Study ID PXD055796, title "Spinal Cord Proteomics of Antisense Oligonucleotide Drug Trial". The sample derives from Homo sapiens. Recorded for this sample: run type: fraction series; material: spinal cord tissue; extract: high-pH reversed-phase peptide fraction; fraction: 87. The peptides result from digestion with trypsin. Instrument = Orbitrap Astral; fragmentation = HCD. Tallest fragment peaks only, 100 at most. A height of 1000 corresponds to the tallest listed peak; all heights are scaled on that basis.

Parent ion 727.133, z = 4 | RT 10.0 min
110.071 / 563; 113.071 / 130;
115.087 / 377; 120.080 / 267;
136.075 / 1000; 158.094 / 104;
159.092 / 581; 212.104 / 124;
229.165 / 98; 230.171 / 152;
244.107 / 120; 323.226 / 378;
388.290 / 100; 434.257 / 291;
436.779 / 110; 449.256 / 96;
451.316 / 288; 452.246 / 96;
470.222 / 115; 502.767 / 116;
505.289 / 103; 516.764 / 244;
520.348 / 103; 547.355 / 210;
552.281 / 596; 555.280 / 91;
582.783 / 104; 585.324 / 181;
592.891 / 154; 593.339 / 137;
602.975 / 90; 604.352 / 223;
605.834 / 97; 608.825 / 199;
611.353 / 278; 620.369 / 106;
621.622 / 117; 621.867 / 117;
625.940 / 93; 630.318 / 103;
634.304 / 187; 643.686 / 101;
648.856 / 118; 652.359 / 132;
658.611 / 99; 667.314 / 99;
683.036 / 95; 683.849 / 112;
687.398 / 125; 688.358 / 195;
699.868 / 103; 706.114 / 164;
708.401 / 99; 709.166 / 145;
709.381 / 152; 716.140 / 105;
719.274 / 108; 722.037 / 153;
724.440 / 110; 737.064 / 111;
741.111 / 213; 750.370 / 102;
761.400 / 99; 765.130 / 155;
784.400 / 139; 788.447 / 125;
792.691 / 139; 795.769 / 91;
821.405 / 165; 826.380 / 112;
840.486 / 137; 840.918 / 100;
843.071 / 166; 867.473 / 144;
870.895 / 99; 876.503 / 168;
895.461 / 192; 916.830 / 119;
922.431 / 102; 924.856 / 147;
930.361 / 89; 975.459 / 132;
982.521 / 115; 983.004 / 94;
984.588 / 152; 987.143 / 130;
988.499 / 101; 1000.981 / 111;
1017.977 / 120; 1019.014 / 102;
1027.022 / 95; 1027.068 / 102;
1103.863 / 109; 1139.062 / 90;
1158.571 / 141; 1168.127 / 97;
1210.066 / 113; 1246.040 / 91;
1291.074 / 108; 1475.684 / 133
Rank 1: [TMTpro]-EAFGWHAIIVDGHSVEELC[Carbamidomethyl]K[TMTpro]
P(correct): 99%
Chemical formula: C119[13C]14H203N29[15N]4O37S | Backbone bonds with an ion: 13 of 19 | Protein: Transketolase (TKT, P29401) | Protein positions: 207-226 | Species: Homo sapiens | Precursor neutral mass: 2904.503 Da | Cleavage: one end was not made by the enzyme | Residues the ladder does not order: I9-V15
Fragment annotation: y1 at 451.316, y2 at 611.353, y3 at 724.440, y5 at 982.521, b1 at 434.257, b2 at 505.289, b3 at 652.359, b4 at 709.381, b5 at 895.461, b6²⁺ at 516.764, b7²⁺ at 552.281, b8²⁺ at 608.825, b16²⁺ at 1027.022, y2-H2O at 593.339, imm(H) at 110.071, imm(F) at 120.080, imm(W) at 159.092